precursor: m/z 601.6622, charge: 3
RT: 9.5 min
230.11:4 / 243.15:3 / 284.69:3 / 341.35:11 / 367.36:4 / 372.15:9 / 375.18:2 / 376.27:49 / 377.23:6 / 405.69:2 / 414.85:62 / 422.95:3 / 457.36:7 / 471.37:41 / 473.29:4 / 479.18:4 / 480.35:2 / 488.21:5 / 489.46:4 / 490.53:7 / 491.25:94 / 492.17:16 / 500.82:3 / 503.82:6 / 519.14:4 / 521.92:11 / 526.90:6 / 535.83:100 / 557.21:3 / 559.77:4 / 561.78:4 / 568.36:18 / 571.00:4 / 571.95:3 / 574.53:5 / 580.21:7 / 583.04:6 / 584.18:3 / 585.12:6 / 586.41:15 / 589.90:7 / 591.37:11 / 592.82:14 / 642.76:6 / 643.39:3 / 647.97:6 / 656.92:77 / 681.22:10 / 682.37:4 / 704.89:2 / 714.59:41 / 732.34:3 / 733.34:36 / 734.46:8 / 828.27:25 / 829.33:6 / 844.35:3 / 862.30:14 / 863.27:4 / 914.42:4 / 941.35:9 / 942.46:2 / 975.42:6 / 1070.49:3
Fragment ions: 376.27 = y1, 491.25 = y2, 733.34 = y4, 862.30 = y5, 975.42 = y6, 488.21 = y6²⁺, 561.78 = y7²⁺, 568.36 = b3, 681.22 = b4, 341.35 = b4²⁺, 828.27 = b5, 414.85 = b5²⁺, 941.35 = b6, 471.37 = b6²⁺, 1070.49 = b7, 535.83 = b7²⁺, 656.92 = b9²⁺, 714.59 = b10²⁺, 586.41 = y3-H2O, 591.37 = b8-H2O²⁺, 377.23 = y1 iso1, 492.17 = y2 iso1, 682.37 = b4 iso1, 734.46 = y4 iso1, 829.33 = b5 iso1, 863.27 = y5 iso1, 942.46 = b6 iso1
Interpretation: (tmt)-HSNLM(ox)LEELDK(tmt) (99%)
PTMs: a TMT 6/10/11-plex tag on the N-terminus, oxidation on M5 and a TMT 6/10/11-plex tag on K11
Formula: C72[13C]8H133N17[15N]2O25S
Error: -0.1 ppm
Matched intensity: 79%
Bonds covered: 7 of 10
Species: Homo sapiens
Precursor neutral mass: 1801.965 Da

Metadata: Sample origin: Homo sapiens. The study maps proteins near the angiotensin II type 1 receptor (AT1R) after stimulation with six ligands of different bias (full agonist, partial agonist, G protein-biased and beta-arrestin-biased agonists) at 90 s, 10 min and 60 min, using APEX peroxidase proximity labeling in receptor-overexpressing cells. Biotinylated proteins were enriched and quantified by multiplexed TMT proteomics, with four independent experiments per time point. The protease here was trypsin. The technique used to fragment the peptides was CID. Fragment tolerance: 0.5 m/z.